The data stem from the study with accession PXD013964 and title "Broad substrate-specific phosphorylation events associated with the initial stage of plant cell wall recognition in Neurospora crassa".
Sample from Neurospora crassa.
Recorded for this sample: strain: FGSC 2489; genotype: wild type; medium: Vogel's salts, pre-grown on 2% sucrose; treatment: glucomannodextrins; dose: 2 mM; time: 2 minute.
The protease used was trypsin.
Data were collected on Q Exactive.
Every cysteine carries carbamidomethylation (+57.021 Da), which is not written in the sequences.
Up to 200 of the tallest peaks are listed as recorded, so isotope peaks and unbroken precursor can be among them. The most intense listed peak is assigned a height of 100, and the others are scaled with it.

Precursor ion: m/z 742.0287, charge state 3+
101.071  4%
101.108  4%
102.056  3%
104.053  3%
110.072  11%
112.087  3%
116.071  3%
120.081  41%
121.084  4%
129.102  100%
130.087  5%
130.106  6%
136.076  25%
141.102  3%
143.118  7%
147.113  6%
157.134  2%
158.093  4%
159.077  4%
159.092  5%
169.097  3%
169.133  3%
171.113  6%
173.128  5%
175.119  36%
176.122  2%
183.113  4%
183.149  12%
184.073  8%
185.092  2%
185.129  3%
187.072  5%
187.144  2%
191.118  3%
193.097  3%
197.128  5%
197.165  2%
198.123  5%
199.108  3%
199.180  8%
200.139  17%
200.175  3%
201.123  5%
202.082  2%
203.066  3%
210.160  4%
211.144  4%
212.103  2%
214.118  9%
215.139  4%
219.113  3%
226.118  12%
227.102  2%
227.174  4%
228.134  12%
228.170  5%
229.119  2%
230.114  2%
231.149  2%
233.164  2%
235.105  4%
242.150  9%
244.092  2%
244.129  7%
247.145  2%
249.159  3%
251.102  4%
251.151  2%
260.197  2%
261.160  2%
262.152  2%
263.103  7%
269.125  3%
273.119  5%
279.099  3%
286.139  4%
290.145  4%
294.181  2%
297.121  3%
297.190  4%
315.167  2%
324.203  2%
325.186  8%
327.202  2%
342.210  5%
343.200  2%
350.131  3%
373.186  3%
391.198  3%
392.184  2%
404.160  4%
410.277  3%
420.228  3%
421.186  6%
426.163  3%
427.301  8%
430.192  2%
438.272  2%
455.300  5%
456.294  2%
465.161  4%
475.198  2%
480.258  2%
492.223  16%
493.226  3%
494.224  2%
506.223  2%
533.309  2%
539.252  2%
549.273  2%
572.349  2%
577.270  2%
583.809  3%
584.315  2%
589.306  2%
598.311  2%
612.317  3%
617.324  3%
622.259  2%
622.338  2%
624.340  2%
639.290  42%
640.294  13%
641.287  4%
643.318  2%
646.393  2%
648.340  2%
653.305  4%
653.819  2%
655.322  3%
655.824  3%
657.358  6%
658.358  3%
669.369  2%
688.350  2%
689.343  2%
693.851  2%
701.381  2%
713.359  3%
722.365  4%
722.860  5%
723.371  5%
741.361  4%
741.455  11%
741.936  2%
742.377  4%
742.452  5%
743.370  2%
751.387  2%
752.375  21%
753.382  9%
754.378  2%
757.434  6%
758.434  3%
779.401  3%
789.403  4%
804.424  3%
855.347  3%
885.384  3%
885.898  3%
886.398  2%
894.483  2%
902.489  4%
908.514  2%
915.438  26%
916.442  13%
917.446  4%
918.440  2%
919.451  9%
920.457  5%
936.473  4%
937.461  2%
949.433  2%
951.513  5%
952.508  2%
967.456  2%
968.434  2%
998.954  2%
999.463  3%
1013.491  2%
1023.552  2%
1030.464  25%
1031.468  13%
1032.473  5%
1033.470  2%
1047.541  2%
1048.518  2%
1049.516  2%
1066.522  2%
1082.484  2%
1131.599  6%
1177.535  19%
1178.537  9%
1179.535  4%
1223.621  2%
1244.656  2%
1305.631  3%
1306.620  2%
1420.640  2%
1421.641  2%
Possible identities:
* KVNISDFDKFDYIFAMDR (99%)
Monoisotopic mass: 2223.0670 Da | Share of listed intensity explained: 53% | Cleavages seen: 15 of 17 | From protein: Phosphotyrosine protein phosphatase (NCU09841, Q7S0H0) | Protein positions: 77-94 | Stretches of unproven order: K1-V2, S5-D6
Interpreted peaks:
| m/z | ion |
|---|---|
| 101.11 | a1+ |
| 104.05 | imm. M |
| 112.09 | imm. R-NH3 |
| 120.08 | imm. F |
| 121.08 | imm. F M+1 |
| 136.08 | imm. Y |
| 158.09 | y1-NH3+ |
| 173.13 | int IS-CO |
| 175.12 | y1+ |
| 176.12 | y1+ M+1 |
| 183.11 | int IS-H2O |
| 191.12 | int FA-CO |
| 200.14 | int NI-CO |
| 200.18 | a2+ |
| 201.12 | int IS |
| 203.07 | int SD |
| 210.16 | b2-H2O+ |
| 211.14 | b2-NH3+ |
| 214.12 | int VN |
| 219.11 | int FA |
| 228.13 | int NI |
| 228.17 | b2+ |
| 233.16 | int IF-CO |
| 244.13 | int DK |
| 251.10 | int DY-CO |
| 261.16 | int IF |
| 263.10 | int DF |
| 273.12 | y2-NH3+ |
| 279.10 | int DY |
| 290.15 | y2+ |
| 315.17 | int NIS |
| 324.20 | b3-H2O+ |
| 325.19 | b3-NH3+ |
| 327.20 | int VNI |
| 342.21 | b3+ |
| 391.20 | int FDK |
| 392.18 | int DYI |
| 404.16 | y3-NH3+ |
| 421.19 | y3+ |
| 426.16 | int FDY |
| 427.30 | a4+ |
| 430.19 | int NISD |
| 438.27 | b4-NH3+ |
| 455.30 | b4+ |
| 465.16 | int SDFD |
| 475.20 | y4-NH3+ |
| 492.22 | y4+ |
| 493.23 | y4+ M+1 |
| 506.22 | int DFDK |
| 539.25 | int FDYI |
| 622.26 | y5-NH3+ |
| 639.29 | y5+ |
| 640.29 | y5+ M+1 |
| 655.32 | b11++ |
| 655.82 | b11++ M+1 |
| 657.36 | b6+ |
| 658.36 | b6+ M+1 |
| 752.38 | y6+ |
| 753.38 | y6+ M+1 |
| 804.42 | b7+ |
| 915.44 | y7+ |
| 916.44 | y7+ M+1 |
| 917.45 | y7+ M+2 |
| 919.45 | b8+ |
| 920.46 | b8+ M+1 |
| 998.95 | y16++ |
| 999.46 | y16++ M+1 |
| 1030.46 | y8+ |
| 1031.47 | y8+ M+1 |
| 1032.47 | y8+ M+2 |
| 1033.47 | y8+ M+3 |
| 1047.54 | b9+ |
| 1177.54 | y9+ |
| 1178.54 | y9+ M+1 |
| 1179.54 | y9+ M+2 |
| 1305.63 | y10+ |
| 1420.64 | y11+ |
| 1421.64 | y11+ M+1 |